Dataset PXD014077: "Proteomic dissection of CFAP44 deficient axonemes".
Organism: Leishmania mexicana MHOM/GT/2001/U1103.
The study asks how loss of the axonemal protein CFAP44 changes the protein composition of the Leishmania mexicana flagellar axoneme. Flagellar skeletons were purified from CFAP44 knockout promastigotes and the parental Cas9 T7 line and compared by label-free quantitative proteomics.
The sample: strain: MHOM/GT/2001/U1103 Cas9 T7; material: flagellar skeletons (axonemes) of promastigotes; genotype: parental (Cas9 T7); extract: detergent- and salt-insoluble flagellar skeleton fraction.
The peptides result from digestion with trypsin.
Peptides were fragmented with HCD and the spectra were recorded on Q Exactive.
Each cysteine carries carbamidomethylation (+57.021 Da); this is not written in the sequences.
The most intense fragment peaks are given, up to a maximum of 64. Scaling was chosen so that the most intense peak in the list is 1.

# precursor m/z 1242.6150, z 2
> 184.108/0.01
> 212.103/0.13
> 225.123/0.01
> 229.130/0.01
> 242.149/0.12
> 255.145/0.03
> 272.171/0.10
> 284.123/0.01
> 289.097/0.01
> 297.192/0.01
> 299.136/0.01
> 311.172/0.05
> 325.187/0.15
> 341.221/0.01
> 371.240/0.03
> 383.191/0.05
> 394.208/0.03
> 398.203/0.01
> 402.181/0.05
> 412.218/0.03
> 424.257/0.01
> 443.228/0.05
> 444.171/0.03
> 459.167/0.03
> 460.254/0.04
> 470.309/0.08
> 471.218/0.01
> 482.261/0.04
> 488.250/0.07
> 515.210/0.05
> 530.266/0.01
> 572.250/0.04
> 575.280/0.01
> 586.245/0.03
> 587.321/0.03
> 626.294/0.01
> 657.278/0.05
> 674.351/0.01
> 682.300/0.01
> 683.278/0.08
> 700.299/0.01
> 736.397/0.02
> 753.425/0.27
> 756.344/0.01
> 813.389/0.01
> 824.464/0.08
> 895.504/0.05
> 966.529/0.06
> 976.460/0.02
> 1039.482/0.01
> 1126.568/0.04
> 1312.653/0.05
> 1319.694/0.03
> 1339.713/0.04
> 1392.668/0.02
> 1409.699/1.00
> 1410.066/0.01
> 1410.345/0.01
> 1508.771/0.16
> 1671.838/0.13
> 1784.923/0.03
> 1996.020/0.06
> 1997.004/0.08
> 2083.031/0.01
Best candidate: LQCSPNLYVPWCAAAPGEVVPR (confidence 99%)
Modified residues: only the fixed ones | Chemical formula: C111H170N30O31S2 | Precursor mass error: +2.6 ppm | Matched intensity: 87% | Protein: Cyclic nucleotide-binding domain-containing protein (LMXM_08_29_1040, E9ALW8) | Location: 393-414 | Measured neutral mass: 2483.215 Da | Stretches of unproven order: L1-Q2, P5-N6, P16-E18, P21-R22
Peak identities: [(184.108, "internal-PN-CO"), (212.103, "internal-PN"), (225.123, "b2-NH3"), (242.149, "b2"), (255.145, "y2-NH3"), (272.171, "y2"), (284.123, "internal-PGE"), (289.097, "internal-QC"), (299.136, "internal-SPN"), (311.172, "internal-AAAP"), (325.187, "internal-PNL"), (371.240, "y3"), (383.191, "internal-PGEV"), (402.181, "b3"), (412.218, "internal-SPNL"), (444.171, "internal-PWC"), (459.167, "internal-CSPN"), (470.309, "y4"), (482.261, "internal-PGEVV"), (488.250, "internal-PNLY"), (515.210, "internal-PWCA"), (586.245, "internal-PWCAA"), (587.321, "internal-PNLYV"), (657.278, "internal-PWCAAA"), (682.300, "b6-H2O"), (683.278, "b6-NH3"), (700.299, "b6"), (736.397, "y7-NH3"), (753.425, "y7"), (813.389, "b7"), (824.464, "y8"), (895.504, "y9"), (966.529, "y10"), (976.460, "b8"), (1126.568, "y11"), (1312.653, "y12"), (1392.668, "y13-NH3"), (1409.699, "y13"), (1508.771, "y14"), (1671.838, "y15"), (1784.923, "y16"), (1996.020, "y18"), (2083.031, "y19")]